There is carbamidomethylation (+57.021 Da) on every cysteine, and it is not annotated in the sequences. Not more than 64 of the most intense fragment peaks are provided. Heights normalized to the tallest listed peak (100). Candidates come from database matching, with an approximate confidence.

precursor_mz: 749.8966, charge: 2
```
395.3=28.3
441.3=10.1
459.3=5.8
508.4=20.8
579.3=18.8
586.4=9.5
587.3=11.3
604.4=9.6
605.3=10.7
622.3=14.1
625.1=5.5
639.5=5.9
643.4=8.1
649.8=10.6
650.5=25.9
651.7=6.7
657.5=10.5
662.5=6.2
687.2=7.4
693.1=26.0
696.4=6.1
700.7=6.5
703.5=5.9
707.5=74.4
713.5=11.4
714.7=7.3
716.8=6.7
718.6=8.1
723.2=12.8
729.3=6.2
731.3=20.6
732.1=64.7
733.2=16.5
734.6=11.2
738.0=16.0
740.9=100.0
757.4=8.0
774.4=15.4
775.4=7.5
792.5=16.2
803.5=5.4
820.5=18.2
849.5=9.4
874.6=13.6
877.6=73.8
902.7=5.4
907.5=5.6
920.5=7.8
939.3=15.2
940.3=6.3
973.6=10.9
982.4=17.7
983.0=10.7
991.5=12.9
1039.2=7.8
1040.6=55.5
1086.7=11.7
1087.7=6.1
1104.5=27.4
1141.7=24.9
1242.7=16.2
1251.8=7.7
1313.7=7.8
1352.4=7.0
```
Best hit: ANATTYGLGAAIFTK, 0.99
Modified residues: none
Molecular formula: C68H107N17O21
Calculated mass: 1497.7827 Da
Explained intensity: 60%
Bonds covered: 12 of 14
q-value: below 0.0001
Neutral mass: 1497.779 Da
Order not fixed by the main ion series: A1-N2, T14-K15
Annotated peaks: 395.3 is y3+; 441.3 is b5-H2O+; 459.3 is b5+; 508.4 is y4+; 579.3 is y5+; 604.4 is b6-H2O+; 605.3 is b6-NH3+; 622.3 is b6+; 650.5 is y6+; 657.5 is y13++; 707.5 is y7+; 740.9 is p-H2O++; 774.4 is b8-H2O+; 792.5 is b8+; 803.5 is y8-NH3+; 820.5 is y8+; 849.5 is b9+; 877.6 is y9+; 920.5 is b10+; 991.5 is b11+; 1040.6 is y10+; 1086.7 is b12-H2O+; 1104.5 is b12+; 1141.7 is y11+; 1242.7 is y12+; 1251.8 is b13+; 1313.7 is y13+

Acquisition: Sampled organism(s): Magallana gigas. The peptides result from digestion with trypsin. Fragment ions were generated by CID. The fragment scans are low resolution (about ±0.5 m/z).